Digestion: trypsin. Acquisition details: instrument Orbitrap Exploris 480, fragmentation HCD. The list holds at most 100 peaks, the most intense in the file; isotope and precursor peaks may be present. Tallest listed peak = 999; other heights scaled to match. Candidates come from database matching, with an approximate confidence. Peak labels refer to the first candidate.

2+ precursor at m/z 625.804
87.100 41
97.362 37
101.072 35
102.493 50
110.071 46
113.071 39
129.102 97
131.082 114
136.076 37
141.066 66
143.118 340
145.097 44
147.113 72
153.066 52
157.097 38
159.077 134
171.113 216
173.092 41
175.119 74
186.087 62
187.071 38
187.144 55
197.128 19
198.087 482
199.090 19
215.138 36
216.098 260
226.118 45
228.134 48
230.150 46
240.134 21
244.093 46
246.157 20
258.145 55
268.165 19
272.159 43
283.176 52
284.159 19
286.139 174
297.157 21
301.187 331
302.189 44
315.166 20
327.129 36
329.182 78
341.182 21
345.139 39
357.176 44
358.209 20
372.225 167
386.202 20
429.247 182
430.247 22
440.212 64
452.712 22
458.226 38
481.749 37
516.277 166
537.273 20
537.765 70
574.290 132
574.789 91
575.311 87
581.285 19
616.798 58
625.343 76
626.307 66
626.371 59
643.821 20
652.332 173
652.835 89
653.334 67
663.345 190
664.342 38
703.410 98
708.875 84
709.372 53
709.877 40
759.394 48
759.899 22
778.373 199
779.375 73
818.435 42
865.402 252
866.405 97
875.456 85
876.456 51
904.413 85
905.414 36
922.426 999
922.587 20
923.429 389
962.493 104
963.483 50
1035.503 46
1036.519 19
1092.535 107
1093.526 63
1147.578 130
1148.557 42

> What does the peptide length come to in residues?
It contains 14 residues.

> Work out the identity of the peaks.
y1 (147.113), y4 (372.225), y5 (429.247), y6 (516.277), y7 (663.345), y8 (778.373), y9 (865.402), y10 (922.426), y11 (1035.503), y12 (1092.535), b2 (159.077), b3 (216.098), b4 (329.182), b5 (386.202), y1-H2O (129.102), y3-NH3 (258.145), y10-H2O (904.413), y10-H2O^2 (452.712), y12-H2O^2 (537.765), y13-H2O^2 (581.285), b2-H2O (141.066), b3-H2O (198.087), a2 (131.082), a4 (301.187), a5 (358.209), precursor-H2O^2 (616.798), int GL-CO (143.118), int GL (171.113), int PGA (226.118), int GLG (228.134), int SGLG (315.166), b3-H2O 13C (199.090), a4 13C (302.189), y5 13C (430.247), y8 13C (779.375), y9 13C (866.405), y10-H2O 13C (905.414), y10 13C (923.429)

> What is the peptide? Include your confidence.
ASGLGSDFSGPGAK
Match probability: 0.99

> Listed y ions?
y1, y4, y5, y6, y7, y8, y9, y10, y11 and y12.

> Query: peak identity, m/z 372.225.
m/z 372.225 corresponds to y4, i.e. the last 4 residues (PGAK), charge 1+.

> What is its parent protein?
CDP-alcohol phosphatidyltransferase (Pden_2934, A1B674), residues 145 to 158.

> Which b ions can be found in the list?
b2, b3, b4 and b5.